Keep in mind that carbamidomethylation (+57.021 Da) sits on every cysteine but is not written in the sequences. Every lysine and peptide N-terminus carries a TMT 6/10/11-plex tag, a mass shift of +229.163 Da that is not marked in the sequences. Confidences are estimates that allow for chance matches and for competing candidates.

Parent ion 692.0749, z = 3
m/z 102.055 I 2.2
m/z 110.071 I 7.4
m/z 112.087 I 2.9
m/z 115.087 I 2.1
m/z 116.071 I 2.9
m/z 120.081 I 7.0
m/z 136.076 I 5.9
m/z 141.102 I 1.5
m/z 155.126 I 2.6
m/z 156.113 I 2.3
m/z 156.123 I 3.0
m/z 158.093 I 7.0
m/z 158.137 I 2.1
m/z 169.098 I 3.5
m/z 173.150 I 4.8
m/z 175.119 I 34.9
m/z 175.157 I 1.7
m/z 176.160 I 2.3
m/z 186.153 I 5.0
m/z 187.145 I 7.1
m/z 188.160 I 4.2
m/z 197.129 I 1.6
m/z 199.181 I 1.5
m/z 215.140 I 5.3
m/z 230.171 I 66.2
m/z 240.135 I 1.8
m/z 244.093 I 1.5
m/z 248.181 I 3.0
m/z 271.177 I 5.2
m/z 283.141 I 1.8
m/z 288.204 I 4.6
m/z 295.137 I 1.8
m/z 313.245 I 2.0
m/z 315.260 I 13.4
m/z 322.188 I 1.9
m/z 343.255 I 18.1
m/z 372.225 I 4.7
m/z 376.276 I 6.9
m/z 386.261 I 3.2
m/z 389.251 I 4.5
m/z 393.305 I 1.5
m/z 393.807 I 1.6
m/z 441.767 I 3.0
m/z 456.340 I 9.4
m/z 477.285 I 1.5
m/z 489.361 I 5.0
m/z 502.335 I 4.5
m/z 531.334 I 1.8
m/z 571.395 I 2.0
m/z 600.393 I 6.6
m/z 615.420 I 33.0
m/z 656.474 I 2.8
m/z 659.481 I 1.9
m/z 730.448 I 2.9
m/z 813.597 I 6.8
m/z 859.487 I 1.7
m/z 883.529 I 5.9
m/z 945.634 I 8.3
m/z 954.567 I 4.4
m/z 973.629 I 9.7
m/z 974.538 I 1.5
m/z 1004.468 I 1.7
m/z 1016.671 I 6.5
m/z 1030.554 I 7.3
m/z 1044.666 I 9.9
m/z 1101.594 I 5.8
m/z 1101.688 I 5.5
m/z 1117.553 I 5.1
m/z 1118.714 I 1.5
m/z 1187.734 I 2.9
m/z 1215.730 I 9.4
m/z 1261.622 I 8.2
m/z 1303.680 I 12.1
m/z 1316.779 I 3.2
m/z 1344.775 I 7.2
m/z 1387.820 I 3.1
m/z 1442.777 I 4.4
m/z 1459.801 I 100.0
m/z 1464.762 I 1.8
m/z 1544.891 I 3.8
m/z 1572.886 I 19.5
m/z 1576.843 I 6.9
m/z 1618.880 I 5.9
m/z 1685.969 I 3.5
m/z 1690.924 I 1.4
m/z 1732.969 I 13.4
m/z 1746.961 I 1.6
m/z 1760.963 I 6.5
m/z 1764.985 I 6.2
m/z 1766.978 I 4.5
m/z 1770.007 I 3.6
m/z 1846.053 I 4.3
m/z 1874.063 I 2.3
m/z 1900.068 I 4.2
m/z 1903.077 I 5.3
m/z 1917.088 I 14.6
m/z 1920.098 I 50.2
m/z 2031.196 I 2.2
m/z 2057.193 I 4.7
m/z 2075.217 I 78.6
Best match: ILKCAGNEDIITLR
Confidence in the match: 99%
PTMs: only the fixed ones
Intensity explained: 56%
Bonds covered: 13 of 13
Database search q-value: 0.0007
From protein: Proliferating cell nuclear antigen (PCNA, P12004)
Position in protein: 78-91
Taxon: Homo sapiens
Neutral mass: 2073.203 Da
Order not fixed by the main ion series: none
Peak assignments:
102.06  E immonium
112.09  R-NH3 immonium
158.09  y1-NH3
175.12  y1
187.15  int(IT-CO)
197.13  int(IT-H2O)
215.14  int(IT)
230.17  whole tag
244.09  int(NE)
271.18  y2-NH3
288.20  y2
315.26  a1
343.26  b1
372.23  y3-NH3
389.25  y3
456.34  b2
502.34  y4
615.42  y5
730.45  y6
813.60  b3
859.49  y7
945.63  a4
973.63  b4
1016.67  a5
1030.55  y9
1044.67  b5
1101.59  y10
1101.69  b6
1187.73  a7
1215.73  b7
1261.62  y11
1316.78  a8
1344.78  b8
1442.78  b9-NH3
1459.80  b9
1544.89  a10
1572.89  b10
1618.88  y12
1685.97  b11

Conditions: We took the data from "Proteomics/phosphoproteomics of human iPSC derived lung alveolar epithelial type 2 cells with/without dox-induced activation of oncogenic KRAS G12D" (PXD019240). Source species: Homo sapiens. Human iPSC-derived alveolar epithelial type 2 cells (iAEC2s) engineered with a doxycycline-inducible oncogenic KRAS G12D cassette were used to model the earliest events of lung adenocarcinoma initiation. Dox-exposed and vehicle-exposed cells were compared by TMT-labelled deep proteomics and phosphoproteomics; all eight samples were pooled in one TMT set, so every run holds both conditions. Sample details: strain: iPSC line with NKX2-1 GFP and SFTPC tdTomato reporters; material: iPSC-derived alveolar epithelial type 2 cells; genotype: doxycycline-inducible KRAS G12D in AAVS1; extract: whole proteome; tmt mix: doxycycline vs vehicle. Proteolytic enzyme: trypsin. Instrument | Q Exactive HF-X. Charge deconvolution was applied to those fragments whose charge was readable.